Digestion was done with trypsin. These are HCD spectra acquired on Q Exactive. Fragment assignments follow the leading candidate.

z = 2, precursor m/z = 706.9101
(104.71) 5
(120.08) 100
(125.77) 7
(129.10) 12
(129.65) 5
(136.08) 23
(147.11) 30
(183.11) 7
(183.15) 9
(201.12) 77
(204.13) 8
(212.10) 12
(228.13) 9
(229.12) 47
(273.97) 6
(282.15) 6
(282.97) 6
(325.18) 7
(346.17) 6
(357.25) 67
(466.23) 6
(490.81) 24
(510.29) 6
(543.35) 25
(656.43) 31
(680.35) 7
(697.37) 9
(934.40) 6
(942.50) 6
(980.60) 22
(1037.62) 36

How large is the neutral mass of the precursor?
In daltons, 1411.806, from (m/z − 1.00728) × 2.

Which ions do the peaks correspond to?
120.08 [imm. F], 129.10 [y1-H2O], 147.11 [y1], 201.12 [a2], 212.10 [internal PN], 228.13 [internal NL], 229.12 [b2], 325.18 [internal PNL], 357.25 [y3], 490.81 [y9(2+)], 543.35 [y5], 656.43 [y6], 980.60 [y9], 1037.62 [y10]

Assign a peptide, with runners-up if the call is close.
DLFGPNLISVPLK, confident

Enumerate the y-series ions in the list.
y1, y3, y5, y6, y9 and y10.

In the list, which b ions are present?
b2.

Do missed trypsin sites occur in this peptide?
Missed sites: 0.